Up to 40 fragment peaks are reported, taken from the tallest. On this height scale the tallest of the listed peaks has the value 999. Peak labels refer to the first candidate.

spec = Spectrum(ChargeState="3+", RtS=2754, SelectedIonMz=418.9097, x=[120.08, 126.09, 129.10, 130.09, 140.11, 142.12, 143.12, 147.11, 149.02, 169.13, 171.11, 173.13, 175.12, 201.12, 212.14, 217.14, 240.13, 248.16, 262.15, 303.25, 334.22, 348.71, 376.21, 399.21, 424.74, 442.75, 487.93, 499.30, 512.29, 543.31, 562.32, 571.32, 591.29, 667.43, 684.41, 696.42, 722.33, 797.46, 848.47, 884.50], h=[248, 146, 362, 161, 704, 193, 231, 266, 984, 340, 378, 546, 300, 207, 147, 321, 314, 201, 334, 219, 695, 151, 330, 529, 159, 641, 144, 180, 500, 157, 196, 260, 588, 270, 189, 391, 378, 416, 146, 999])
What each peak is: y1 +R = 175.12, y2 +S = 262.15, y3 +H = 399.21, y4 +L = 512.29, y5 +K[+56.0262] = 696.42, y5^2 = 348.71, y6 +T = 797.46, y7 +S = 884.50, y7^2 = 442.75, y8^2 +L = 499.30, y10^2 +GS = 571.32, b2 +LG = 171.11, y10-H2O^2 = 562.32, b3-H2O = 240.13, a2 = 143.12, int SL-CO = 173.13, int SL = 201.12
Best match: LGSLSTK[+56.0262]LHSR (90%)
Chemical formula: C54H95N17O17; Bond coverage: 10 of 10; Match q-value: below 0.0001; Protein: Perilipin-2 (PLIN2, Q99541); Residues: 220-230; Neutral mass: 1253.707 Da

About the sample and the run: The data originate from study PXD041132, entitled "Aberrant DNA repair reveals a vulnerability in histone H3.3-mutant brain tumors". The sample derives from Homo sapiens. Conditions of this sample: strain: U2OS; material: cells (histone gel bands from total extract). Peptides were generated by digestion with trypsin. Measured on Q Exactive HF (HCD).